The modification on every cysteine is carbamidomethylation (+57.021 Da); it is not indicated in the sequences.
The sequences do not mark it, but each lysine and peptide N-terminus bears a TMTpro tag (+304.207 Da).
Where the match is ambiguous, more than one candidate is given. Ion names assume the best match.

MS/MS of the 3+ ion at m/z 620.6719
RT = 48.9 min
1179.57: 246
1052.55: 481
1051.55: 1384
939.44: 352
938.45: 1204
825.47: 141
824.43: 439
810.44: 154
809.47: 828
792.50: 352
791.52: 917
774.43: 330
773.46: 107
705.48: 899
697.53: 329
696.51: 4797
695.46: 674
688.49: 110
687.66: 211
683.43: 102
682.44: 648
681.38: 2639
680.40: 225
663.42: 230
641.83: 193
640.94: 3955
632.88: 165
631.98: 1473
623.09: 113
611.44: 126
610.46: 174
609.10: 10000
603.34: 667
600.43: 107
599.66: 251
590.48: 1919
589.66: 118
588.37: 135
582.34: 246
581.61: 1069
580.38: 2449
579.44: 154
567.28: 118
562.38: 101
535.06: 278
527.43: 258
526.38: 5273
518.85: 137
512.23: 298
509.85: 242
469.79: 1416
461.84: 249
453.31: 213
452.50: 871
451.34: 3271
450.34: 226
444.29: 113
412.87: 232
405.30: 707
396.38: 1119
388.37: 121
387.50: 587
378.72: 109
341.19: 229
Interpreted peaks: y1 +K 451.34, y2 +E 580.38, y3 +T 681.38, y3++ 341.19, y4 +Q 809.47, y4++ 405.30, y5++ +L 461.84, b3 +DFQ 695.46, b4 +E 824.43, b5 +N 938.45, b5++ 469.79, b6 +L 1051.55, b6++ 526.38, b7 +Q 1179.57, b7++ 590.48, b8++ +T 640.94, b9++ +E 705.48, y3-H2O 663.42, y4-H2O 791.52, y6-H2O++ 509.85, b8-H2O++ 631.98, b9-H2O++ 696.51, y1 iso1 452.50, y3 iso1 682.44, y4 iso1 810.44, b4 iso1 825.47, b5 iso1 939.44, b6 iso1 1052.55
Ranking:
1. DFQENLQTEK: 0.99
Modified residues: only the fixed ones
Molecular formula: C69[13C]14H132N16[15N]4O27
Monoisotopic mass: 1858.9922 Da
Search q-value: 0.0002
From protein: Rod cGMP-specific 3',5'-cyclic phosphodiesterase subunit alpha (PDE6A, P16499)
Position in protein: 67-76
Neutral mass: 1858.994 Da
Order not fixed by the main ion series: D1-Q3

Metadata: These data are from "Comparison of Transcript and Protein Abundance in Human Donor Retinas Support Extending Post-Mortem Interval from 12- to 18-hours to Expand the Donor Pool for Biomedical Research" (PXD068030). The biological source of the sample is Homo sapiens. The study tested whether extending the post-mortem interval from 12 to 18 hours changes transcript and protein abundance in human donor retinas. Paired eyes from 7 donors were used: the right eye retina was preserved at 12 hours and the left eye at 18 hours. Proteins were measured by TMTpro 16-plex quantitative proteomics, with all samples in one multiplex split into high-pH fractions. Sample details: material: retina (macular punch inferior to fovea); mixed in multiplex: post-mortem interval 12 h and 18 h, 7 donors; fraction: high pH fraction 21% acetonitrile. Proteins were digested with trypsin. The instrument in this experiment was Orbitrap Eclipse; ions were fragmented by CID. Fragment masses are of low resolution, good to about 0.5 m/z.